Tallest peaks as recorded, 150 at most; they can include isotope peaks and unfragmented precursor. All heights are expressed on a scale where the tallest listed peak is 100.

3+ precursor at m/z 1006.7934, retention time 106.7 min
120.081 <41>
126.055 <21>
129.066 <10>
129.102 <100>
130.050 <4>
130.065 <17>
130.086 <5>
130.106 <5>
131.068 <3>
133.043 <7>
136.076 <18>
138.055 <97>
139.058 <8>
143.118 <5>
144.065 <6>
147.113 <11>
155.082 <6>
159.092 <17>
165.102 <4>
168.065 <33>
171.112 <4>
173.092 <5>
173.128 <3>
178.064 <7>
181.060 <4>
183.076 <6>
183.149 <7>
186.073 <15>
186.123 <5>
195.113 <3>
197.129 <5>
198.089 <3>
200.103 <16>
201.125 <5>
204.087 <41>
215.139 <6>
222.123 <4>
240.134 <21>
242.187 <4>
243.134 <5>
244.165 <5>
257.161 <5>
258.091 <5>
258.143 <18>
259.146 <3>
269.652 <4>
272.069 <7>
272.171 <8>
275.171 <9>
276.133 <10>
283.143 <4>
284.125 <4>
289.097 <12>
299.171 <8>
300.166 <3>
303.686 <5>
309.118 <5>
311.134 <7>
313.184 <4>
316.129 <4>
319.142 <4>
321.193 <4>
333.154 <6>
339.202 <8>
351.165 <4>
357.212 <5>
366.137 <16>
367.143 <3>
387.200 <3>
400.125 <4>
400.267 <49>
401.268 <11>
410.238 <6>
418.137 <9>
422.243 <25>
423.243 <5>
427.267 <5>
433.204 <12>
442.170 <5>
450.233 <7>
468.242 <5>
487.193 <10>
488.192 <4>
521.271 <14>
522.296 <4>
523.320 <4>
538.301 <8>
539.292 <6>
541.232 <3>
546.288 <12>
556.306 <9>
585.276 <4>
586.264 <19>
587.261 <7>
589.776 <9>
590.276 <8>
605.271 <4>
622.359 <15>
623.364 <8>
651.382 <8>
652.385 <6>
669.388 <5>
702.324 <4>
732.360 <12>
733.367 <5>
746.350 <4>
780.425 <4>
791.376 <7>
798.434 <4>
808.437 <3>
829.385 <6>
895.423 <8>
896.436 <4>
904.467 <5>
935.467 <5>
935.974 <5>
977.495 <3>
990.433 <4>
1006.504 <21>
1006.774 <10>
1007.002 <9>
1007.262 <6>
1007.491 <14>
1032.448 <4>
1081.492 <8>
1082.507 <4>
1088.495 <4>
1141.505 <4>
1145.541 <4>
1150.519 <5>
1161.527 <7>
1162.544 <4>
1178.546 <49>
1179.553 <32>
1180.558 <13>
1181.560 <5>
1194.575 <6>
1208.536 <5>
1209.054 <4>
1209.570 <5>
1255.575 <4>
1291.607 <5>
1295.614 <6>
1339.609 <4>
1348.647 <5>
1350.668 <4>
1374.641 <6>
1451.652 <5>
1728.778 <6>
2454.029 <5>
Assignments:
  120.081 Imm-F
  129.102 y1-H2O+
  130.086 y1-NH3+
  136.076 Imm-Y
  147.113 y1+
  159.092 Imm-W
  284.125 internal PGE
  300.166 internal GKN
  316.129 b3-NH3+
  319.142 internal FGN
  333.154 b3+
  433.204 y4+
  487.193 b5-NH3+
  488.192 b5-NH3+ M+1
  546.288 y5+
  585.276 b6-H2O+
  586.264 b6-NH3+
  589.776 y10++
  590.276 y10++ M+1
  732.360 y6+
  733.367 y6+ M+1
  746.350 internal PGEYWL
  895.423 y7+
  1081.492 y9+
  1161.527 y10-NH3+
  1178.546 y10+
  1179.553 y10+ M+1
  1180.558 y10+ M+2
  1181.560 y10+ M+3
  1208.536 y22++
  1291.607 y11+
  1348.647 y12+
  1451.652 y13+
  1728.778 y15+
Top hit: QGFGNVATNTDGKNYCGLPGEYWLGNDK - 90%
Modified residues: none
Chemical formula: C132H192N36O44S
Calculated monoisotopic mass: 3017.3614 Da
Precursor error: -1.0 ppm
Matched intensity: 32%
Cleavages seen: 13 of 27
Protein: Fibrinogen beta chain (FGB, P02675)

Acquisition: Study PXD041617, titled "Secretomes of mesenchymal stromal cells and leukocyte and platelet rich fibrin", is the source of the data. Organism(s): Homo sapiens. Conditioned media (48 h supplement-free culture or L-PRF), 3 kDa ultrafiltration, BCA assay, 10 µg protein trypsin digested; 0.5 µg peptides on Ultimate 3000 nano-LC with Orbitrap Exploris 480, label-free quantitation. Sample conditions: material: L-PRF conditioned medium; extract: conditioned medium, 3 kDa ultrafiltration. Digested with trypsin. The peptide ions were fragmented by HCD.